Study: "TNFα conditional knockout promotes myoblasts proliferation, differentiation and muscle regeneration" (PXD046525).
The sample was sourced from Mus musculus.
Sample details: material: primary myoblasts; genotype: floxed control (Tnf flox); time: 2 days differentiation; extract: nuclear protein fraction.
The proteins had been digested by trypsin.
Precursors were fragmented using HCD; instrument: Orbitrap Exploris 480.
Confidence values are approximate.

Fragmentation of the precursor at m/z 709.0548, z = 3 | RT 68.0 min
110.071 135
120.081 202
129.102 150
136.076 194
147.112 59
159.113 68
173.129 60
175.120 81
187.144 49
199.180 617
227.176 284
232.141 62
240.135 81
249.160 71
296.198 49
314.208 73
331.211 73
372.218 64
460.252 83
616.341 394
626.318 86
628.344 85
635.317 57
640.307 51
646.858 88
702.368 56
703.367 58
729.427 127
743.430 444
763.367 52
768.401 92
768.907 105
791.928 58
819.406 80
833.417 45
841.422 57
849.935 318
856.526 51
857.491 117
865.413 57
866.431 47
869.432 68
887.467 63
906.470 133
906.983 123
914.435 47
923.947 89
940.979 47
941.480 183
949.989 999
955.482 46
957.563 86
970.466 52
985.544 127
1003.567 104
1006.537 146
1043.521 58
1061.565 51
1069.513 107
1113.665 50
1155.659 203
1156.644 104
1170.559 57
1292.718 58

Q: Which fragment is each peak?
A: {"110.071": "immonium H", "136.076": "immonium Y", "175.120": "y1", "199.180": "a2", "227.176": "b2", "232.141": "y2", "296.198": "b3-H2O", "314.208": "b3", "331.211": "y3", "460.252": "y4", "616.341": "y6", "626.318": "b11-NH3^2+", "646.858": "y12^2+", "702.368": "y13-H2O^2+", "729.427": "y7", "768.401": "y14^2+", "768.907": "y14^2+ 13C", "841.422": "y15-NH3^2+", "849.935": "y15^2+", "857.491": "y8", "906.470": "y16^2+", "940.979": "y17-H2O^2+", "941.480": "y17-NH3^2+", "949.989": "y17^2+", "985.544": "y9", "1006.537": "y18^2+", "1155.659": "y11", "1292.718": "y12"}

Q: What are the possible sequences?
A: LLSLYNEHGIQQLGVEVGR
Estimated confidence: 99%

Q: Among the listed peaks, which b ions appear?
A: b2 and b3.

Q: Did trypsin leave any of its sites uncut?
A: None were missed.

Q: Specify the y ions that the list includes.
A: y1, y2, y3, y4, y6, y7, y8, y9, y11, y12, y14, y15, y16, y17 and y18.